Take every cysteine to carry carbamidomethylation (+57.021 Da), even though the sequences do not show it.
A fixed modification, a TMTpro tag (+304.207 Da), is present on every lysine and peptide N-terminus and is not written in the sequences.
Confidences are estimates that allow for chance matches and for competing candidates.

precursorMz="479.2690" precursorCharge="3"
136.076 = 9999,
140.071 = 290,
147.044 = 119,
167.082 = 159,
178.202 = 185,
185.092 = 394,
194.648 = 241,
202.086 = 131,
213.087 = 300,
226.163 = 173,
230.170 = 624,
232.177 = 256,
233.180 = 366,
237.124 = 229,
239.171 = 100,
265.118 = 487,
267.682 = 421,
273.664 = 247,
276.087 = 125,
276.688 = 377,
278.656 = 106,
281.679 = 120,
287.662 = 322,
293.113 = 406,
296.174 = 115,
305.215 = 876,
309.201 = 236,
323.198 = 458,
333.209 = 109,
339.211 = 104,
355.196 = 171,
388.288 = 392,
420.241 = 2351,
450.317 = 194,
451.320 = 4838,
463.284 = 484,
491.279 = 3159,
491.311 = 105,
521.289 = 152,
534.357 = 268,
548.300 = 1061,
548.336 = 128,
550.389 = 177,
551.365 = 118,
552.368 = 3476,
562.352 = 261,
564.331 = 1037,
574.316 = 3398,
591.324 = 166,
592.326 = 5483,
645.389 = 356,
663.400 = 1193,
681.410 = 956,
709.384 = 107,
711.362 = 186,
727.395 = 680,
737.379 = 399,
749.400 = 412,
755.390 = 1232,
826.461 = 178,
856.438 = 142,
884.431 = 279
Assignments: 136.076 [imm. Y], 226.163 [y1 2+], 237.124 [internal TY-CO], 265.118 [internal TY], 267.682 [y2-H2O 2+], 276.688 [y2 2+], 293.113 [internal YE], 305.215 [intact tag], 420.241 [b1], 451.320 [y1], 463.284 [a2], 491.279 [b2], 534.357 [y2-H2O], 552.368 [y2], 564.331 [a3], 574.316 [b3-H2O], 592.326 [b3], 663.400 [y3-H2O], 681.410 [y3], 727.395 [a4], 737.379 [b4-H2O], 755.390 [b4], 826.461 [y4-H2O], 856.438 [a5], 884.431 [b5]
Match: DATYETK (prob. 0.99)
Mods: only the fixed ones
Mass error: +0.0 ppm
Intensity explained: 82%
Backbone bonds with an ion: 6 of 6
Measured neutral mass: 1434.785 Da
Cleavage: one end was not made by the enzyme
Order not fixed by the main ion series: none

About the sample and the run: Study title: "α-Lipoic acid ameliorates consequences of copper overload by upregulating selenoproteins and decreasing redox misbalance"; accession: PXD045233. Organism: Mus musculus. Recorded for this sample: strain: 3T3-L1; material: preadipocytes; method: TMTpro labelling, no fractionation. The peptides result from digestion with trypsin. Fragmentation method: HCD.